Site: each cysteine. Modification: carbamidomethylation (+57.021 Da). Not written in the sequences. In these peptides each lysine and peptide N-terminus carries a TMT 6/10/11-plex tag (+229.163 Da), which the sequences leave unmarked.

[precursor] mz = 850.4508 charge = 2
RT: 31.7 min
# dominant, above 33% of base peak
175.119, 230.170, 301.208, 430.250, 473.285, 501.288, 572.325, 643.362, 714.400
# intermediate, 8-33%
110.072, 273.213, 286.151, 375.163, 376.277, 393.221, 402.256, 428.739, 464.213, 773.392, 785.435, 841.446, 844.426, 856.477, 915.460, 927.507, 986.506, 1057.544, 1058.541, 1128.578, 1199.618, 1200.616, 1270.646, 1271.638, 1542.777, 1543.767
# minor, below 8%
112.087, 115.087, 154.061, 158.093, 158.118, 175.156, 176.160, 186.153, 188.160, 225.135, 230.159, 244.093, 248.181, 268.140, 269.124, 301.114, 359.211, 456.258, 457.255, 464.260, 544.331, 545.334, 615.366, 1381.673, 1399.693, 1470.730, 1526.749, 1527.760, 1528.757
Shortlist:
  AEAAAAAAAGGGEGLQR (prob. 0.99)
Mods: only the fixed ones | Elemental formula: C67[13C]4H119N22[15N]O25 | Monoisotopic mass: 1698.8852 Da | Error: +1.1 ppm | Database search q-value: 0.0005 | From protein: Adenylate cyclase type 2 (Adcy2, Q80TL1) | Residues: 11-27 | Species: Mus musculus
Assignments: intact tag 230.170; b2 430.250; b3 501.288; b5 643.362; b4 572.325; b6 714.400; y4 473.285; b1 301.208; y1 175.119; a1 273.213; b7 785.435; a2 402.256; y11 986.506; y12 isotope 1058.541; y13 1128.578; b8 856.477; y10 915.460; y12 1057.544; y9 844.426; y14 isotope 1200.616; y14 1199.618; y15 1270.646; y2-NH3 286.151; b9 927.507; y8 773.392; parent-H2O²⁺ 841.446; a4 544.331; y16 1399.693; y1-NH3 158.093; y4-NH3 456.258; int. GGE 244.093; a5 615.366; immonium R-NH3 112.087; int. GGGE 301.114; y16-H2O 1381.673

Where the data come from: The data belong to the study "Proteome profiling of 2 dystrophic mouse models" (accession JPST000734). The sample was sourced from Mus musculus. Sample conditions: strain: C57BL/6 background; material: tibialis anterior muscle; health: mixed: healthy and Duchenne muscular dystrophy models; multiplexed genotypes: wild type, mdx, mdx52 (3 mice each); fraction: IEF fraction 45. The enzyme used for digestion was trypsin. The peptide ions were fragmented by HCD; the mass spectrometer was Q Exactive.